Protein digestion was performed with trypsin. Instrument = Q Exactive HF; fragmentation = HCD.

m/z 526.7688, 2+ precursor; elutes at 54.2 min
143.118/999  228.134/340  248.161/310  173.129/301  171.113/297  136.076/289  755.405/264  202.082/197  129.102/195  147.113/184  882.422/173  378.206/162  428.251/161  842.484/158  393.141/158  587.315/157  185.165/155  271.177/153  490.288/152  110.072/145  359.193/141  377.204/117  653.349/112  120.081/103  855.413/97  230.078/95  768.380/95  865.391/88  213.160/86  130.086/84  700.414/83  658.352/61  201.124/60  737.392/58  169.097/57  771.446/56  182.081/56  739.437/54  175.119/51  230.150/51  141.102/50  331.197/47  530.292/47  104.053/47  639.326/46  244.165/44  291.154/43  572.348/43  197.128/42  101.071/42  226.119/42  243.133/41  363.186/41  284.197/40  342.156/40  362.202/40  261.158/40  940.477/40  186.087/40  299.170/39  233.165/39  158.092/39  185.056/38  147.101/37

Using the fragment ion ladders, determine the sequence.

The precursor at m/z 526.7688, charge 2+, has a neutral mass of 1051.523 Da.

y series, reading in from the C-terminus, initial value water plus a proton (19.018):
y1 147.113: +128.095 = K
y2 248.161: +101.048 = T
y3 377.204: +129.043 = E
y4 490.288: +113.084 = L/I
y5 653.349: +163.061 = Y
y6 768.380: +115.031 = D
y7 882.422: +114.042 = N
Last y ion to whole peptide (MH+): 170.11 = a gap that may be A + V, or G + L/I (this step gives no order)

These steps get as far as [170.11 Da]NDYLETK, leaving the gaps open. L is written for L/I.

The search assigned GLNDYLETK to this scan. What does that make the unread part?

170.11 Da is GL, whose residues add up to 170.106.
Calculated mass 1051.519 Da; observed 1051.523 Da.

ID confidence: firm
Assigned peaks: 147.113 -> y1 | 248.161 -> y2 | 377.204 -> y3 | 490.288 -> y4 | 653.349 -> y5 | 768.380 -> y6 | 882.422 -> y7 | 171.113 -> b2 | 129.102 -> y1-H2O | 130.086 -> y1-NH3 | 230.150 -> y2-H2O | 359.193 -> y3-H2O | 865.391 -> y7-NH3 | 143.118 -> a2 | 202.082 -> int(ND-CO) | 228.134 -> int(LN) | 230.078 -> int(ND) | 243.133 -> int(LE) | 393.141 -> int(NDY) | 136.076 -> Y immonium